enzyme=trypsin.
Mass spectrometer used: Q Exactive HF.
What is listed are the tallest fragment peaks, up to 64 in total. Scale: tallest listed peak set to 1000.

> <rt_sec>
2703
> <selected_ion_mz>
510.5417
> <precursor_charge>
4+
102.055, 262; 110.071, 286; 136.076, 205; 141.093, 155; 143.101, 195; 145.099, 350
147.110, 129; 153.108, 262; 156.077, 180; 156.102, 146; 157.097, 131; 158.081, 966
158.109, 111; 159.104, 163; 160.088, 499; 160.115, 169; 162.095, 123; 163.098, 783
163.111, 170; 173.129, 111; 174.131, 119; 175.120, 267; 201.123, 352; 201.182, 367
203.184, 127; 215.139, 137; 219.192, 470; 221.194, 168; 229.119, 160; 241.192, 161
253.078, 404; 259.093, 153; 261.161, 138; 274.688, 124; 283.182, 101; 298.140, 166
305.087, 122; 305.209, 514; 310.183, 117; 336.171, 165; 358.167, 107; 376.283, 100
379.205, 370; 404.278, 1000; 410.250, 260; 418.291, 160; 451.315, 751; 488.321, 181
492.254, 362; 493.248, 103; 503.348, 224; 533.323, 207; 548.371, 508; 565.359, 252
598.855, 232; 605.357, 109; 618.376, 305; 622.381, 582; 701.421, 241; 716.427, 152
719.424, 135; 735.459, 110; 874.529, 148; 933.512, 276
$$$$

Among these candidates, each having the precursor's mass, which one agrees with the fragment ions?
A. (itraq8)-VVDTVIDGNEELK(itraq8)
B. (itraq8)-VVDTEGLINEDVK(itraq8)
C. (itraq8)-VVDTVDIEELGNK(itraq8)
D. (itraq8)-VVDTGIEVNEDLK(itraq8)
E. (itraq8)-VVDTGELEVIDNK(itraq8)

C - (itraq8)-VVDTVDIEELGNK(itraq8).

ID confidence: almost certain, 99%
Ions assigned: 451.315 is y1, 565.359 is y2, 283.182 is y2(2+), 622.381 is y3, 735.459 is y4, 404.278 is b1, 503.348 is b2, 618.376 is b3, 719.424 is b4, 933.512 is b6, 605.357 is y3-NH3, 376.283 is a1, 102.055 is immonium E, 305.209 is cleaved tag